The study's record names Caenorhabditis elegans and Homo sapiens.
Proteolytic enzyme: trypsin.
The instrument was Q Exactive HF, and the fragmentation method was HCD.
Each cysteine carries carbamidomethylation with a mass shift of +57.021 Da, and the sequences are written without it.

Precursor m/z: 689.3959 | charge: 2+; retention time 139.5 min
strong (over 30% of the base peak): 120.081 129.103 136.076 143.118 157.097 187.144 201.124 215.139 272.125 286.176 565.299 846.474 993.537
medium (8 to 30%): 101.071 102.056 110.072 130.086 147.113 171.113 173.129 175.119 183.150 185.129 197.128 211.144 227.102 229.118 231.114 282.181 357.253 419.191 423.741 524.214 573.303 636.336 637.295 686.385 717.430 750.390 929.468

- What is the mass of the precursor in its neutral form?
  Computed: 1376.777 Da. Method: (m/z − 1.00728) × 2.

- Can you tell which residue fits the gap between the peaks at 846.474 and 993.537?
  The observed gap, 147.063, agrees with the residue mass of phenylalanine (F), 147.068.

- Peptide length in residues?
  A total of 13 residues.

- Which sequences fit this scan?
  TLAVFPLAPSYAK
Estimated probability: 99%

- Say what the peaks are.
  y1 at 147.113 | y5 at 565.299 | y6 at 636.336 | y8 at 846.474 | y8^2 at 423.741 | y9 at 993.537 | b2 at 215.139 | b3 at 286.176 | y1-H2O at 129.103 | y1-NH3 at 130.086 | y2-NH3 at 201.124 | b2-H2O at 197.128 | a2 at 187.144 | AV-CO internal at 143.118 | AV internal at 171.113 | PL-CO internal at 183.150 | LA internal at 185.129 | PL internal at 211.144 | PLA internal at 282.181 | APSY internal at 419.191 | F immonium at 120.081 | Y immonium at 136.076

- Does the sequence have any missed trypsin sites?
  Zero.